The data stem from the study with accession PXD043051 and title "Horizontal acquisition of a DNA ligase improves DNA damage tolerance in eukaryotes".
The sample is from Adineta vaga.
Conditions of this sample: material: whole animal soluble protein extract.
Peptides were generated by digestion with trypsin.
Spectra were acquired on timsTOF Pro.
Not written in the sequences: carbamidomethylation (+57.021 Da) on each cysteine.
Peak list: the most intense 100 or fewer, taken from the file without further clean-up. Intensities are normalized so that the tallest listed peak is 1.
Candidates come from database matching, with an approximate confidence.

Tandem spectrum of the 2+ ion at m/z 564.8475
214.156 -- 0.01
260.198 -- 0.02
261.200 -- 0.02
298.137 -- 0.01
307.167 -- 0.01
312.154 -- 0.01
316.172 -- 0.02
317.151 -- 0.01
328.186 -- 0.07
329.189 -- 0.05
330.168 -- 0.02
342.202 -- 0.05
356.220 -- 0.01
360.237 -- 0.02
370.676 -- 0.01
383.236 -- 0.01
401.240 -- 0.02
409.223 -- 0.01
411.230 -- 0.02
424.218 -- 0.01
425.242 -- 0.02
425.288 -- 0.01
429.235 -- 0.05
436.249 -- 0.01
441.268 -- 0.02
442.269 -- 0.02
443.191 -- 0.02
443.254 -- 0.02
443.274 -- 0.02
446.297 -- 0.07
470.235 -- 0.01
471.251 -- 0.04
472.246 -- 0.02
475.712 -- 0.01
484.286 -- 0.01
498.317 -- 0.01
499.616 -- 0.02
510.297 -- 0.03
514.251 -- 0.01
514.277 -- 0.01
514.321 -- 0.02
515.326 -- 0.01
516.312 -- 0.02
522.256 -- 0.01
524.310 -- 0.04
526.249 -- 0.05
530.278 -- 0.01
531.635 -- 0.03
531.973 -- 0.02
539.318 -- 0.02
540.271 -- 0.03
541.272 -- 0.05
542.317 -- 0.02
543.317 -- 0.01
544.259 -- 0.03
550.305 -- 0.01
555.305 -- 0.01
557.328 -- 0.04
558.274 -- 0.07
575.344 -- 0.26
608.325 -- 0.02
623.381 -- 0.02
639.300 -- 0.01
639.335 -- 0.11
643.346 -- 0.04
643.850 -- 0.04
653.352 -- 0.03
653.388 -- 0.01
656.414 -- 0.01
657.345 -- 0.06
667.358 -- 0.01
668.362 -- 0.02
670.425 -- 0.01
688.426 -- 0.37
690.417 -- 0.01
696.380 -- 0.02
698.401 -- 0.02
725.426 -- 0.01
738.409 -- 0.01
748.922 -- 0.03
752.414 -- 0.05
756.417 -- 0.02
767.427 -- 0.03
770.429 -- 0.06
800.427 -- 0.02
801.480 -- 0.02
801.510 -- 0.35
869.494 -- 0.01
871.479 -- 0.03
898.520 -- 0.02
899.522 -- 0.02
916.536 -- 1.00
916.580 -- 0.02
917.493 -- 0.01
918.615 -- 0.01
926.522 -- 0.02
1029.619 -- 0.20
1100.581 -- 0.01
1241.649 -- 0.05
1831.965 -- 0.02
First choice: VLDLIESVIK
Match confidence: high
Mods: none
Calculated mass: 1127.6802 Da
Precursor mass error: +0.2 ppm
Explained intensity: 61%
Cleavages seen: 8 of 9
Measured neutral mass: 1127.680 Da
Order taken from the database: I9-K10
Identified fragments:
916.536	y8
688.426	y6
801.510	y7
575.344	y5
1029.619	y9
446.297	y4
328.186	b3
770.429	b7
342.202	internal LDL
429.235	internal IESV
752.414	b7-H2O
557.328	y5-H2O
898.520	y8-H2O
899.522	y8-H2O+i
330.168	internal IES
441.268	b4
260.198	y2
312.154	internal IES-H2O
356.220	internal LIE
869.494	b8